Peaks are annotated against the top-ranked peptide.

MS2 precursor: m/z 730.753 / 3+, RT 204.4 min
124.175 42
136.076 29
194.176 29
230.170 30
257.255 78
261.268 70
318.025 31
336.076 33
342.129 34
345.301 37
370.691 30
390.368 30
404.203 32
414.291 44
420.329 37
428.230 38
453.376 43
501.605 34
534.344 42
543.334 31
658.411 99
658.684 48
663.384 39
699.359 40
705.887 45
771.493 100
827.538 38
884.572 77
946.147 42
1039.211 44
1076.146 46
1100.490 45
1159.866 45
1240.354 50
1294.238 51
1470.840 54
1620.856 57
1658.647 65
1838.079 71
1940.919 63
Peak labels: 230.170 tag ion | 414.291 b2+ | 534.344 y3+ | 658.411 b4+ | 663.384 y4+ | 771.493 b5+ | 884.572 b6+
Candidate: (+229.16)-ALPFLIEGVASEAEGTK(+229.16), probability 90%
Modifications: a TMT 6/10/11-plex tag on the N-terminus and a TMT 6/10/11-plex tag on K17; Elemental formula: C94[13C]8H166N20[15N]2O30; Intensity explained: 23%; Measured neutral mass: 2189.237 Da; Order taken from the database: A1-L2, P3-F4, E7-A13, G15-K17

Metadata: The sample was sourced from Mytilus galloprovincialis. Digestion: trypsin. Data acquired on LTQ Orbitrap Elite.